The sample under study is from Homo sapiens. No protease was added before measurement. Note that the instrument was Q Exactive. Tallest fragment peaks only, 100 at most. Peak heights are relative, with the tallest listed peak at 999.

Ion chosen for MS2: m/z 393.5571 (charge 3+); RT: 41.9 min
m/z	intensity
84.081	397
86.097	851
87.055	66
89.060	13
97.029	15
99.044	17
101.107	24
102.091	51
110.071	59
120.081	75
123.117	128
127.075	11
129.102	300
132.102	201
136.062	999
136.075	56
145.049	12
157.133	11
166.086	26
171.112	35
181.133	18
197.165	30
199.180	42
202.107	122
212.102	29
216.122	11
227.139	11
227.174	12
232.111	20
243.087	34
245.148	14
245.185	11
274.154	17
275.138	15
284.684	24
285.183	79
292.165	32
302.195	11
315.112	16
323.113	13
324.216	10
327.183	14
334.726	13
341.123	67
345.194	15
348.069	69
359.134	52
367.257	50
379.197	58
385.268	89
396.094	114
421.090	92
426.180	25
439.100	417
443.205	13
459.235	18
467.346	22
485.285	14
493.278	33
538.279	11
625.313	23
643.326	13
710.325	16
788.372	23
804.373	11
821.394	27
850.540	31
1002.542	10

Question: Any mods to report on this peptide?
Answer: No reportable modification.

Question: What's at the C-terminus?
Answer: Leucine or isoleucine (L/I).

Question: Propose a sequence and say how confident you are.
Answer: KYSPNCKLLI, confident

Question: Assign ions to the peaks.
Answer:
84.081	K-NH3 immonium
86.097	L/I immonium
87.055	N immonium
101.107	a1
132.102	y1
136.075	Y immonium
227.174	y2-H2O
245.185	y2
274.154	b2-H2O
275.138	b2-NH3
292.165	b2
315.112	int. PNC
345.194	int. CKL
379.197	b3
443.205	int. PNCK
459.235	int. NCKL
804.373	b7-NH3
821.394	b7

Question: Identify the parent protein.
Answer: L-lactate dehydrogenase A chain (LDHA, P00338), residues 126 to 135.

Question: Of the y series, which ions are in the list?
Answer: y1 and y2.

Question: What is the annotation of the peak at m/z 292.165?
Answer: What appears at m/z 292.165 is b2, namely the first 2 residues (KY), charge 1+.

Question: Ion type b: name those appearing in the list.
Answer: b2, b3 and b7.